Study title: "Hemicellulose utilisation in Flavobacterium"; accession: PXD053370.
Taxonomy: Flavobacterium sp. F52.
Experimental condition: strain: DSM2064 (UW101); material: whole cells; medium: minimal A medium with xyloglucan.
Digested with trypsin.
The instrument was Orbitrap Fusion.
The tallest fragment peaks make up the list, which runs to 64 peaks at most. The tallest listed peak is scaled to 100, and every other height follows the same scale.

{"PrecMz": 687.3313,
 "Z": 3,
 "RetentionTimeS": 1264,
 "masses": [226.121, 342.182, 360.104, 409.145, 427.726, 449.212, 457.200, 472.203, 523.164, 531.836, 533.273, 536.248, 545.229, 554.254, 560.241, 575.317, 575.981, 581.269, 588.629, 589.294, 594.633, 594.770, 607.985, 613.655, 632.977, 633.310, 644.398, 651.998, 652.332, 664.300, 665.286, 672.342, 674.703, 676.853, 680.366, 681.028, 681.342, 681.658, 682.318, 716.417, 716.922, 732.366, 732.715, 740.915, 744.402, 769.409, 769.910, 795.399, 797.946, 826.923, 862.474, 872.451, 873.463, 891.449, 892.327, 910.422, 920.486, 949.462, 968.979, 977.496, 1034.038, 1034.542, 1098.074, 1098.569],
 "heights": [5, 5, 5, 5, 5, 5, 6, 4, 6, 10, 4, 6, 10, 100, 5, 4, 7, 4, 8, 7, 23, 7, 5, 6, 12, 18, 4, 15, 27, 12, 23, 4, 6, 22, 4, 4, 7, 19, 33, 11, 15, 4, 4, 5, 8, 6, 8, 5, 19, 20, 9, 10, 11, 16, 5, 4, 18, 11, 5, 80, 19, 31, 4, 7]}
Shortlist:
1) YDEN[Deamidated]GKPFHVQQAEQIR, probability 99%
Chemical formula: C90H134N26O30 | Share of listed intensity explained: 25% | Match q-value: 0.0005 | Measured neutral mass: 2058.972 Da
Peak identities:
744.402  y6+
872.451  y7+ +Q
676.853  y11++
740.915  y12++ +K
769.409  y13++ +G
826.923  y14++ +N[Deamidated]
891.449  y15++ +E
594.633  y15+++
632.977  y16+++ +D
523.164  b4+
545.229  b9++
594.770  b10++ +V
427.726  y7-H2O++
681.342  prec-H2O+++
681.658  prec-NH3+++
633.310  y16+++ isotope
769.910  y13++ isotope